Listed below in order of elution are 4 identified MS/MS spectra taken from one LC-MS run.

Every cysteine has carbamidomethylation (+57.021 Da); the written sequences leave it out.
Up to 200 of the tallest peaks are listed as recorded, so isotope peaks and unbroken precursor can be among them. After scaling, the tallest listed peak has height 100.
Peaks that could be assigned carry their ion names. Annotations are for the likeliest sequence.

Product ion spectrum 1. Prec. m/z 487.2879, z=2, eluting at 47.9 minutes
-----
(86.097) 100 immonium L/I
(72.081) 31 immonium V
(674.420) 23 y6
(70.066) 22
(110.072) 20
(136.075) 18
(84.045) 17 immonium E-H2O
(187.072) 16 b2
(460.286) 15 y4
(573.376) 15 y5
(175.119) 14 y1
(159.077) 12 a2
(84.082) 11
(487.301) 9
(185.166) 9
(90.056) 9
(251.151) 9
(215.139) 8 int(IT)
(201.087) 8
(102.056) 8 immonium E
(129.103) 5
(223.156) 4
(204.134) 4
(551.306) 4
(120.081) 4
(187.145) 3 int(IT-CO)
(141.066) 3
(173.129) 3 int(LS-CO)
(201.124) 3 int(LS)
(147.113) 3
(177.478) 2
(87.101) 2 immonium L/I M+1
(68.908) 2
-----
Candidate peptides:
1) GEITLSVVR 99%
Monoisotopic mass: 972.5604 Da
Precursor mass error: +0.9 ppm
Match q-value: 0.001
Measured neutral mass: 972.561 Da
Stretches of unproven order: G1-E2, S6-V8

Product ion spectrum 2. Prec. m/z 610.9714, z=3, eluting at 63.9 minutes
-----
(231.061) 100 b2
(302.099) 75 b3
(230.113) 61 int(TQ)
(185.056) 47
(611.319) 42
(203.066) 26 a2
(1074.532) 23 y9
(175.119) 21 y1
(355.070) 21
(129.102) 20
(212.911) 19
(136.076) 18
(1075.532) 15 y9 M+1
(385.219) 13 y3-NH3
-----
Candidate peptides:
1) DDALTQITADHTFVQR 90%
Monoisotopic mass: 1829.8908 Da
Precursor mass error: +0.9 ppm
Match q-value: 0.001
Measured neutral mass: 1829.892 Da
Stretches of unproven order: L4-I7, T8-Q15

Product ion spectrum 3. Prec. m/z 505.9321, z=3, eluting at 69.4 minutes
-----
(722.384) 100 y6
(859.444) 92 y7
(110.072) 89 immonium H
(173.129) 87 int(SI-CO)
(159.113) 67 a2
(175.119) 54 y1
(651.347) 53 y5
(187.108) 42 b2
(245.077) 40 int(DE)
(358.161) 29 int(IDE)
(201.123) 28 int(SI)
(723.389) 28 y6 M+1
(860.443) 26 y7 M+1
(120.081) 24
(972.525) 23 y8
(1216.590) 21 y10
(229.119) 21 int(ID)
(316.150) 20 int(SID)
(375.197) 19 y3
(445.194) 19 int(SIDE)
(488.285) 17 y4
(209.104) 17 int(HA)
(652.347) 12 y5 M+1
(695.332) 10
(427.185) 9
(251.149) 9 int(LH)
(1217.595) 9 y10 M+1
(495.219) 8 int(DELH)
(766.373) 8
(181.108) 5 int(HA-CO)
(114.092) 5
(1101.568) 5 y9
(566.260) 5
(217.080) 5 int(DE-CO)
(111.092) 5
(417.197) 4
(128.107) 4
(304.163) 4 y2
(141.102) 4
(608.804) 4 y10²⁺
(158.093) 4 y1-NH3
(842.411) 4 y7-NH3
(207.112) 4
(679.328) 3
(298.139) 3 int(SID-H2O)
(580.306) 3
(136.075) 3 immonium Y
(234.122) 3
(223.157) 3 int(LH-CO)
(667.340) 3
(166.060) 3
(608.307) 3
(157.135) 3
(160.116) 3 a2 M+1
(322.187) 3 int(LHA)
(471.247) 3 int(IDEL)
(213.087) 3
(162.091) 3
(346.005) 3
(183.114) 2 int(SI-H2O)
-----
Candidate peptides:
1) VSIDELHAYLAER 99%
Monoisotopic mass: 1514.7729 Da
Precursor mass error: +1.0 ppm
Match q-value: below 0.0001
Measured neutral mass: 1514.774 Da
Stretches of unproven order: V1-S2

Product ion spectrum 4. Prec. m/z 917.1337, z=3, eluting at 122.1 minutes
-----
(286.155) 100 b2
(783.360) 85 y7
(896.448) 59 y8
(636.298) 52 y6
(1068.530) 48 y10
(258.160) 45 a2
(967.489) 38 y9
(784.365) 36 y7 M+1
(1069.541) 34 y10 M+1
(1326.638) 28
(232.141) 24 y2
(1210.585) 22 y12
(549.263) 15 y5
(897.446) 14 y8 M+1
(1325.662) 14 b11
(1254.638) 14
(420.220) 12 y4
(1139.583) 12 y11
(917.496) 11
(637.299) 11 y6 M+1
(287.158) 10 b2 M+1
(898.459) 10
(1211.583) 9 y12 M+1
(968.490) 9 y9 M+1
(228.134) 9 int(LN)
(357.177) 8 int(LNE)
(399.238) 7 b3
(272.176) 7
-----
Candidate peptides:
1) VWLNEIIERDGVDAATALFSESTGR 99%
Monoisotopic mass: 2748.3719 Da
Precursor mass error: +2.7 ppm
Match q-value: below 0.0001
Measured neutral mass: 2748.379 Da
Stretches of unproven order: V1-W2, N4-G11, V12-D13, S22-T23, G24-R25

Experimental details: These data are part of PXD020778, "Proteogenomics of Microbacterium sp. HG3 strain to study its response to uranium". The sample was prepared from Microbacterium sp. Recorded for this sample: strain: HG3. Digestion of the proteins employed trypsin. The instrument was Q Exactive HF.